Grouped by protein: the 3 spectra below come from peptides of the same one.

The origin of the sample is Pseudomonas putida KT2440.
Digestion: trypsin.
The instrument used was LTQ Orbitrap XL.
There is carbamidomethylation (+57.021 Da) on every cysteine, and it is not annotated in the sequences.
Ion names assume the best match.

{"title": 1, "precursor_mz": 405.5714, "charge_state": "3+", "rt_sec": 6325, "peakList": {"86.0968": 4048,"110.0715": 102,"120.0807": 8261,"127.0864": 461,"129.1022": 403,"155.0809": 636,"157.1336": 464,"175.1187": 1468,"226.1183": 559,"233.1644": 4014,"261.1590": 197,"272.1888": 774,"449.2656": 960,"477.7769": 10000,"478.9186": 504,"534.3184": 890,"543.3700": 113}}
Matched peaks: 175.1187 [y1]; 543.3700 [y4]; 272.1888 [y4^2]; 449.2656 [y8^2]; 477.7769 [y9^2]; 534.3184 [y10^2]; 261.1590 [b2]; 233.1644 [a2]; 127.0864 [int(GP-CO)]; 155.0809 [int(GP)]; 226.1183 [int(GPA)]; 86.0968 [L/I immonium]; 120.0807 [F immonium]
ID: FIGPAADVIRR
Confidence: 99%

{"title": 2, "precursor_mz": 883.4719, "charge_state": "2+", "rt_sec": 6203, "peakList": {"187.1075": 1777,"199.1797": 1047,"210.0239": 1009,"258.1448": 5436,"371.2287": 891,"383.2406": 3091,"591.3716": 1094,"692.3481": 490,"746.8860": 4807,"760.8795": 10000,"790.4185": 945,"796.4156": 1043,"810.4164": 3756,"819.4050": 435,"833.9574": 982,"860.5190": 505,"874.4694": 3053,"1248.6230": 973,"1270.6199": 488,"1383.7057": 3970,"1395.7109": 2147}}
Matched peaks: 383.2406 [y3]; 860.5190 [y7]; 1395.7109 [y12]; 790.4185 [y14^2]; 187.1075 [b2]; 258.1448 [b3]; 371.2287 [b4]; 1270.6199 [b12]; 1383.7057 [b13]; 692.3481 [b13^2]; 760.8795 [b14^2]; 810.4164 [b15^2]; 874.4694 [prec-H2O^2]
ID: SVAIFSDADRHALHVK
Confidence: 99%

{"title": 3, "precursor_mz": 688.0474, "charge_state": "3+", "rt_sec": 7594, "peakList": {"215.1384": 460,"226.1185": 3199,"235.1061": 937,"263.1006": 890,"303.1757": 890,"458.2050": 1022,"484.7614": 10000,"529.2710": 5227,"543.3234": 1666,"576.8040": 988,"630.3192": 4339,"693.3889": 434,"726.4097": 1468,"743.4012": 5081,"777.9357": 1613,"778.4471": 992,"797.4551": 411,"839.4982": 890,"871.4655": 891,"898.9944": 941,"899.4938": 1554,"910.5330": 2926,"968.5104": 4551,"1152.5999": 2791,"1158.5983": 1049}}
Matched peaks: 303.1757 [y2]; 529.2710 [y4]; 630.3192 [y5]; 743.4012 [y6]; 871.4655 [y7]; 968.5104 [y8]; 484.7614 [y8^2]; 1152.5999 [y10]; 576.8040 [y10^2]; 726.4097 [b6]; 839.4982 [b7]; 910.5330 [b8]; 215.1384 [int(LT)]; 226.1185 [int(PQ)]
ID: NQKLIEIAPSPQLTPEQR
Confidence: 99%

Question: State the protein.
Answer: Biotin carboxylase (pycA, Q88C36).

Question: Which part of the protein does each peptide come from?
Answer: SVAIFSDADRHALHVK (28-43), FIGPAADVIRR (101-111), NQKLIEIAPSPQLTPEQR (234-251).

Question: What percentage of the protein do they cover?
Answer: 45 of 471 residues, which is 10%.